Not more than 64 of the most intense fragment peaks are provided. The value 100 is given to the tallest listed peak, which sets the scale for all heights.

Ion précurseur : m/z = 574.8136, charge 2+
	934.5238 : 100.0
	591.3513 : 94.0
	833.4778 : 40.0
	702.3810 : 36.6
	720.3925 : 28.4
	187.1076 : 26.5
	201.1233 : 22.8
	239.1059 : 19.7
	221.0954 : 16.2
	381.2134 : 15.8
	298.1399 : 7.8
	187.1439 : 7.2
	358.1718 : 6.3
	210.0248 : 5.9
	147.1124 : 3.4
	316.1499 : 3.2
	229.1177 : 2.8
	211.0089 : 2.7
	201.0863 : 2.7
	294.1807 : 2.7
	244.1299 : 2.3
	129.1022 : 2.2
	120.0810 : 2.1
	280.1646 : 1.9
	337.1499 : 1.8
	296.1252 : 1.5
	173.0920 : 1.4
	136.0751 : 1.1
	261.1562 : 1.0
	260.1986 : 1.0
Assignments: {"147.1124": "y1 +K", "294.1807": "y2 +F", "381.2134": "y3 +S", "591.3513": "y5 +PL", "720.3925": "y6 +E", "833.4778": "y7 +L", "934.5238": "y8 +T", "316.1499": "b3 +DVT", "129.1022": "y1-H2O", "702.3810": "y6-H2O", "298.1399": "b3-H2O", "187.1076": "a2", "201.1233": "internal-VT", "120.0810": "imm(F)"}
Best hit: DVTLEPLSFK - 0.99
Mods: none
Theoretical neutral mass: 1147.6125 Da
Mass error: +0.1 ppm
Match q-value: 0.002
Source protein: Coagulation factor XIII A chain (F13A1, P00488)
Protein's organism: Homo sapiens
Observed mass: 1147.613 Da
Residues whose order the peaks leave open: D1-V2, P6-L7

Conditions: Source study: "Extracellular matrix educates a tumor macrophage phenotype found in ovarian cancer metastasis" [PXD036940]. organism=Homo sapiens. The proteins were cleaved with trypsin. What were the spectra measured on? Q Exactive.